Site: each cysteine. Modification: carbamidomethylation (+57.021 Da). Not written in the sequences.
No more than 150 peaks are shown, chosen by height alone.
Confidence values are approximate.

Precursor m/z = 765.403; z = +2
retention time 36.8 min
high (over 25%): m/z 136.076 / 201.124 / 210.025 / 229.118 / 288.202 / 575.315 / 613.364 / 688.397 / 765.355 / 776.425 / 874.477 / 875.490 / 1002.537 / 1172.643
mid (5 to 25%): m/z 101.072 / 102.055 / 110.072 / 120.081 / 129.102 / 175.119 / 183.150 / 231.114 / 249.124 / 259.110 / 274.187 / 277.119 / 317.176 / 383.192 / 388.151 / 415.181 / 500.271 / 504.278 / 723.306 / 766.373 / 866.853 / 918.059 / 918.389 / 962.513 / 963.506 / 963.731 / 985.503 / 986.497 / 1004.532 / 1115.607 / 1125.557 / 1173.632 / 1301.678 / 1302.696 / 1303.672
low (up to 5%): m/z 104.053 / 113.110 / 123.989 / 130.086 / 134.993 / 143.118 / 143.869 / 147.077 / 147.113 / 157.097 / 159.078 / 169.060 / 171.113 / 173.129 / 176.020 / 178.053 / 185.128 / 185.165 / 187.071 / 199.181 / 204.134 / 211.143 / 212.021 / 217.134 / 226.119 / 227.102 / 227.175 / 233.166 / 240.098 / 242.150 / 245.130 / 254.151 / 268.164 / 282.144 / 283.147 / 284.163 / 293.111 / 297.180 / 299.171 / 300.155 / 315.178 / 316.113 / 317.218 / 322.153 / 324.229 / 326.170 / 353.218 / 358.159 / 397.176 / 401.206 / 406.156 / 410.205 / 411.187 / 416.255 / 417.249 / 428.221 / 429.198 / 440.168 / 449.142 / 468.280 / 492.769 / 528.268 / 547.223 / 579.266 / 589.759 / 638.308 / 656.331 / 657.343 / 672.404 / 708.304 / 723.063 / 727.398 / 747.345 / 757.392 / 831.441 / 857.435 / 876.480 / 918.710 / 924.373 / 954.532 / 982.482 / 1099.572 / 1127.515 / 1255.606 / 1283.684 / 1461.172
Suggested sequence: VEEGLQWLASELR
Estimated probability: 0.99
PTMs: none; Chemical formula: C68H108N18O22; Calculated mass: 1528.7886 Da; Explained intensity: 46%; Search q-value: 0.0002; Source protein: GAR domain-containing protein (ACA1_158000, L8HCF8); Protein's organism: Acanthamoeba castellanii; Measured neutral mass: 1528.791 Da
Interpreted peaks: 101.07: immonium Q; 102.06: immonium E; 143.12: int. GL-CO; 159.08: int. AS; 169.06: int. EG-H2O; 171.11: int. GL; 175.12: y1; 185.13: int. LA; 187.07: int. EG; 201.12: a2; 229.12: b2; 242.15: int. LQ; 282.14: int. EGL-H2O; 288.20: y2; 299.17: int. GLQ; 300.16: int. EGL; 316.11: int. EEG; 358.16: b3; 397.18: b4-H2O; 401.21: int. LASE; 415.18: b4; 417.25: y3; 429.20: int. EEGL; 492.77: y8-H2O++; 500.27: a5; 504.28: y4; 528.27: b5; 575.32: y5; 638.31: b6-H2O; 656.33: b6; 688.40: y6; 874.48: y7; 985.50: y8-NH3; 1002.54: y8; 1172.64: y10; 1283.68: y11-H2O; 1301.68: y11

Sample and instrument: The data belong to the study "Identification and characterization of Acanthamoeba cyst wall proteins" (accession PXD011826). The sample was taken from Acanthamoeba castellanii str. Neff. Conditions of this sample: strain: Neff; material: purified mature cyst walls. Proteins were proteolysed with trypsin.